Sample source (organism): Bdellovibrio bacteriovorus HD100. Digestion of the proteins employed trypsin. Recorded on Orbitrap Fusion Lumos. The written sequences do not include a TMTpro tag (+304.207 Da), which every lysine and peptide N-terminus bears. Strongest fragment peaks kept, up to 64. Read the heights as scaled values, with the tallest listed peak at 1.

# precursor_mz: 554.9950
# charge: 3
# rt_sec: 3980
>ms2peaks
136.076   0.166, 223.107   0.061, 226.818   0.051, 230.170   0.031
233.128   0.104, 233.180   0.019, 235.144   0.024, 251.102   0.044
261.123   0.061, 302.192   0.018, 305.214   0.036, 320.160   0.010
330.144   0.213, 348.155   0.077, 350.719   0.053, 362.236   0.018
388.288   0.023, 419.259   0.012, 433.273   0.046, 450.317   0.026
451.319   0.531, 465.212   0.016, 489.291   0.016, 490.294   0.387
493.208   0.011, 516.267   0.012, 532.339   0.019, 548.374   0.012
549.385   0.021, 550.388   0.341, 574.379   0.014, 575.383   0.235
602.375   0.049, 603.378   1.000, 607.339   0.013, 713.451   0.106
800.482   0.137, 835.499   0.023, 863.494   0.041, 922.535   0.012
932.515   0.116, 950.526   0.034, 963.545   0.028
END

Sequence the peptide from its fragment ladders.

With m/z 554.9950 and charge 3+, the precursor has a neutral mass of 1661.963 Da.

y series from the C-terminal end, starting value H2O + H+ (19.018):
y1 451.319: +432.301 = K(+304.21)
y2 550.388: +99.069 = V
y3 713.451: +163.063 = Y
y4 800.482: +87.031 = S
y5 963.545: +163.063 = Y
Last y ion to whole peptide (MH+): 699.43 = a gap, not read here

From the N-terminus, the b series, with one proton (1.007) as its origin:
b1 362.236: +361.229 = G with the terminal +304.21
b2 433.273: +71.037 = A
b3 490.294: +57.021 = G
b4 603.378: +113.084 = L/I
b6 863.494: +260.116 = a mass that would fit L/I + M(+15.99), or P + Y
b7 950.526: +87.032 = S
From the last b ion to the whole peptide (MH+, less water): 694.43 = a gap, not read here

Joining the ladders at b 603.378 and y 963.545: 97.05 = P

The sequence assigned to this spectrum is GAGLPYSYVK, and its computed mass is 1661.964 Da. Telling L from I takes more than these masses.

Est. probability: 0.99
Assigned peaks: 136.08 (imm Y); 223.11 (YS-CO internal); 233.13 (PY-CO internal); 251.10 (YS internal); 261.12 (PY internal); 305.21 (whole tag); 330.14 (PYS-H2O internal); 348.16 (PYS internal); 362.24 (b1); 433.27 (b2); 451.32 (y1); 490.29 (b3); 550.39 (y2); 575.38 (a4); 603.38 (b4); 607.34 (y8-NH3^2); 713.45 (y3); 800.48 (y4); 835.50 (a6); 863.49 (b6); 922.54 (a7); 932.52 (b7-H2O); 950.53 (b7); 963.55 (y5)